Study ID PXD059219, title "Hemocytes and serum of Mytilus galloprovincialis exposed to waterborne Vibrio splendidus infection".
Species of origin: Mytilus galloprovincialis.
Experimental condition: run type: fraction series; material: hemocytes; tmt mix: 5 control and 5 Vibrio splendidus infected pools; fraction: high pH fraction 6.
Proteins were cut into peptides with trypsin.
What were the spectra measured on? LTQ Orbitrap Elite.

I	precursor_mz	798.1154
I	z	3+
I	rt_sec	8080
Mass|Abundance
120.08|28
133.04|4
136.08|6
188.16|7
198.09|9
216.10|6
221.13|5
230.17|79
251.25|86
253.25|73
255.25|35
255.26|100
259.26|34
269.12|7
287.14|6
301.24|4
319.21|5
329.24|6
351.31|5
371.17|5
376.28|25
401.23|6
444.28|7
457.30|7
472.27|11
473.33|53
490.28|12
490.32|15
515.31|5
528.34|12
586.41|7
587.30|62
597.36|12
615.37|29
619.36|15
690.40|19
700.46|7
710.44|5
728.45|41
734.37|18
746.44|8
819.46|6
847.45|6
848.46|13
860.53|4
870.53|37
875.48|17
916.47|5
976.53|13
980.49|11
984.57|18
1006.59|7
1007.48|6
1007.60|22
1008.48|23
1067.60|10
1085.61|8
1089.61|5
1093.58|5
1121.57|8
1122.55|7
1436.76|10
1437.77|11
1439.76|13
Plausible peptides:
  (+229.16)-VQASLAANTFAITGQAENK(+229.16) (almost certain)
Modified residues: a TMT 6/10/11-plex tag on the N-terminus and a TMT 6/10/11-plex tag on K19
Formula: C99[13C]8H176N26[15N]2O33
Error: +3.3 ppm
Share of listed intensity explained: 37%
Bond coverage: 15 of 18
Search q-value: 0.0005
Order not fixed by the main ion series: F10-A11, G14-Q15
What each peak is: intact tag 230.17; b5 728.45; b7 870.53; b4 615.37; imm. F 120.08; y1 376.28; y4 690.40; b8 984.57; y6 875.48; y2 490.32; y3 619.36; y7 976.53; b4-H2O 597.36; b3 528.34; b9-H2O 1067.60; b9 1085.61; b2 457.30; a5 700.46; QAS-H2O internal 269.12; QAS internal 287.14; b1 329.24; y8 1089.61; b5-H2O 710.44; a1 301.24